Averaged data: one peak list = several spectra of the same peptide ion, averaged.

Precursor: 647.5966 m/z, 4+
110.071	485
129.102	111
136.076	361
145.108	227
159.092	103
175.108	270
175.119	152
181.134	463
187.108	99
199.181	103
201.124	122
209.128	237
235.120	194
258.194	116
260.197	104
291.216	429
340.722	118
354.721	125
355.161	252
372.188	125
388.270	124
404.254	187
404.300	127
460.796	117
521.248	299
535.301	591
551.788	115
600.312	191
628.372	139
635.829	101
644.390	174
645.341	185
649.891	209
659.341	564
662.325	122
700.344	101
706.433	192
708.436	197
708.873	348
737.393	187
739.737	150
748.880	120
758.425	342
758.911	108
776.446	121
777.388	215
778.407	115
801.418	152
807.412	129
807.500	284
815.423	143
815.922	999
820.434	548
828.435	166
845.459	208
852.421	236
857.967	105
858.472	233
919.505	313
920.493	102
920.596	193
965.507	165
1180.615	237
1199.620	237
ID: (itraq4)-LYNLGDVFNHVVDIS(ph)NK(itraq4)K(itraq4)
Match probability: 0.99
Elemental formula: C106[13C]9H184N28[15N]3O34P
Theoretical neutral mass: 2586.3573 Da
Intensity explained: 39%
Cleavages seen: 9 of 17
Stretches of unproven order: Y2-N3, L4-D6, F8-N9, V12-D13, I14-K17
Marked peaks: 291.216 is y1 | 258.194 is b1 | 535.301 is b3 | 820.434 is b6 | 919.505 is b7 | 1180.615 is b9 | 659.341 is b10(2+) | 708.873 is b11(2+) | 815.922 is b13(2+) | 807.412 is b13-NH3(2+) | 110.071 is imm H | 136.076 is imm Y | 145.108 is cleaved tag | 920.493 is b7+i

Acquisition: The sample was prepared from Plasmodium falciparum. Fragmentation mode: HCD.